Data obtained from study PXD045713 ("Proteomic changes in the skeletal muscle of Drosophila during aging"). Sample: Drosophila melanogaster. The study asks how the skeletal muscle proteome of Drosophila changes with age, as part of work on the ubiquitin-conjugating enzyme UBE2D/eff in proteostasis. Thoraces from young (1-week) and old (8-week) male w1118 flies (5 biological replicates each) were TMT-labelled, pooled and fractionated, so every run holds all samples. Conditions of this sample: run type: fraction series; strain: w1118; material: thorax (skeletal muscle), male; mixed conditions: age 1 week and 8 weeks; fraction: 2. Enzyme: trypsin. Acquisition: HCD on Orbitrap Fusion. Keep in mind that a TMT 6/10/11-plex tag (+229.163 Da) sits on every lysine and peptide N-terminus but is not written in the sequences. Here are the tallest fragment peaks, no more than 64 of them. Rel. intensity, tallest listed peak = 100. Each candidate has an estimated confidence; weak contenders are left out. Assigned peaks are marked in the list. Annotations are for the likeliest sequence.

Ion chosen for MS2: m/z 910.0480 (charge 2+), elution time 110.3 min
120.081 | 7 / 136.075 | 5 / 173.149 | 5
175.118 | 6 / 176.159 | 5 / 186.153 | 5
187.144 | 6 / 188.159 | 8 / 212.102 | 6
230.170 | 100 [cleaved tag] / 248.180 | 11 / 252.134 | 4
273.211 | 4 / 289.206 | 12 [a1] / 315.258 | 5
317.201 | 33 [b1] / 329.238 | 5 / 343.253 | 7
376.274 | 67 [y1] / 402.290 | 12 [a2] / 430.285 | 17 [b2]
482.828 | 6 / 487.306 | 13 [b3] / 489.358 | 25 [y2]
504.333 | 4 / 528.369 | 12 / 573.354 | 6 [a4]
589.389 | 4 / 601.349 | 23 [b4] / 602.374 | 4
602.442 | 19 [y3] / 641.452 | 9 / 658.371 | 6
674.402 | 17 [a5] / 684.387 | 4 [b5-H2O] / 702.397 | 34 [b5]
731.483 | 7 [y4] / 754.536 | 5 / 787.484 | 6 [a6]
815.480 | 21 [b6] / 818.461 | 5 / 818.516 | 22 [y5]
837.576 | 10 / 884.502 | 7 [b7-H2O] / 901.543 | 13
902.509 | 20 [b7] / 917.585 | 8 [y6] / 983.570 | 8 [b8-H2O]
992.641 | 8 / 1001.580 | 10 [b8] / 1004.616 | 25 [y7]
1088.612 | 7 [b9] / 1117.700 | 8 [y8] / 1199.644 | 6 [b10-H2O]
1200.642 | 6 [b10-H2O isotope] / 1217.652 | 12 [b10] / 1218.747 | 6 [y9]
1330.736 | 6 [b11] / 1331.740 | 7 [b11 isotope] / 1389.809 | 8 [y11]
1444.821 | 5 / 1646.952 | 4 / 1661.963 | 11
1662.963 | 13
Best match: SLGNTISVSELLK
Estimated probability: 0.99
Mods: only the fixed ones; Precursor error: -2.9 ppm; Cleavages seen: 12 of 12; Protein match: Cysteine--tRNA ligase (CysRS-m, Q7K3P0); Position in protein: 316-328; Taxon: Drosophila melanogaster